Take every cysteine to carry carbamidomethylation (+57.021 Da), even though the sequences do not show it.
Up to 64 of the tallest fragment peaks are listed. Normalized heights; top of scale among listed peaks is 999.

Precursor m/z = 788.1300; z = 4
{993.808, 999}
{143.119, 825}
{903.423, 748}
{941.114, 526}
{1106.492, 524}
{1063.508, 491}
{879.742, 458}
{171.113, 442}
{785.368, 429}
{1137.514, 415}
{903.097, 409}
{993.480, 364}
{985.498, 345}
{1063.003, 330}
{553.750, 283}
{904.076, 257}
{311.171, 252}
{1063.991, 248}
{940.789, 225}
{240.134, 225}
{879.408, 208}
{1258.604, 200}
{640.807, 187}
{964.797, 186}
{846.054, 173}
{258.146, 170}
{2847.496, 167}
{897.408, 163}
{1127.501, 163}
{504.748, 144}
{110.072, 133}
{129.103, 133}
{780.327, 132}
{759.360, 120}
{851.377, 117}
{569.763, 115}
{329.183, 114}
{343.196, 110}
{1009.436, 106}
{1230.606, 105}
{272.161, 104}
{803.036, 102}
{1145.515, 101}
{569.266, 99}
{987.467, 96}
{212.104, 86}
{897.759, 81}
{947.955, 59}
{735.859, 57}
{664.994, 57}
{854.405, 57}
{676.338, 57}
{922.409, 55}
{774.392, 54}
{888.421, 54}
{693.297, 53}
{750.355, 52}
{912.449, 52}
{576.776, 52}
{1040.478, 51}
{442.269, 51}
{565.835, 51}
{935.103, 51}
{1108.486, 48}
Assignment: AVSALATESGHPDSQKPPTHPGTSDSYSAPR isolated at M+1
Confidence: 0.90
PTMs: none
Chemical formula: C133H206N40O49
Calculated mass: 3147.4857 Da
Protein: Discoidin, CUB and LCCL domain-containing protein 1 (DCBLD1, Q8N8Z6)
Protein positions: 670-700
Observed mass: 3148.491 Da (M+1 peak)
Stretches of unproven order: A1-V2, T7-H11, P12-K16, P17-H20, G22-R31
Annotated peaks: immonium H = 110.072; a2 = 143.119; b2 = 171.113; b3-H2O = 240.134; b3 = 258.146; int SAL = 272.161; b4-H2O = 311.171; b4 = 329.183; int SALA = 343.196; b5 = 442.269; y11(2+) = 569.266; y11(2+) M+1 = 569.763; y15(2+) = 785.368; y25(3+) = 879.408; y25(3+) M+1 = 879.742; y26(3+) = 903.097; y27(3+) = 940.789; y18-H2O(2+) = 947.955; y29(3+) = 993.480; y29(3+) M+1 = 993.808; y10 = 1040.478; y20(2+) = 1063.003; y20(2+) M+1 = 1063.508; y11 = 1137.514

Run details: Sample from Homo sapiens. Experimental condition: material: cells; extract: HLA class I bound peptides (immunoprecipitation); fraction: SCX fraction 2. The experiment used HCD for fragmentation.